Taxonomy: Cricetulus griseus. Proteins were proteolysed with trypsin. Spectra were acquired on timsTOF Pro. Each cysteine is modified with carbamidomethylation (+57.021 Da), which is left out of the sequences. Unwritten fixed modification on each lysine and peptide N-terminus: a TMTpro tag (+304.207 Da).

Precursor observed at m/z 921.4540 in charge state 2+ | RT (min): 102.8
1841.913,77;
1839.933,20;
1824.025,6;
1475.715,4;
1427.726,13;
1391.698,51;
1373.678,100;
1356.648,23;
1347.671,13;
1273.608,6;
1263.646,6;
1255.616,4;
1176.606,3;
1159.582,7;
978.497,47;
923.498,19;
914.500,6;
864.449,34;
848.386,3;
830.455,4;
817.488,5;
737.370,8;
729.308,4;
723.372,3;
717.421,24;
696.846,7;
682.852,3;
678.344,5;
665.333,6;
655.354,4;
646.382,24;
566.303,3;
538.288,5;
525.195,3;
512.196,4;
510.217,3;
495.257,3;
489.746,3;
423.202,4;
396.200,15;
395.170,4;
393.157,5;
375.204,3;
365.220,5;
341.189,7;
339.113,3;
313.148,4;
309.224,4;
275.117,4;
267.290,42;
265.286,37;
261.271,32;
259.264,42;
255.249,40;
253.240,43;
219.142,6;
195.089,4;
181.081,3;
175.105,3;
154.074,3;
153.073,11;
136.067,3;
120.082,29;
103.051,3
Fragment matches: 646.382 [b3]; 717.421 [b4]; 864.449 [b5]; 978.497 [b6]; 1176.606 [b8]; 1391.698 [b10]; 914.500 [b6-CH4SO]; 1159.582 [b8-NH3]; 1273.608 [b9-NH3]; 1373.678 [b10-H2O]; 313.148 [int(NPT)]; 120.082 [imm. F]
Top hit: NQVAM[Oxidation]NPTNTVFDA - 65%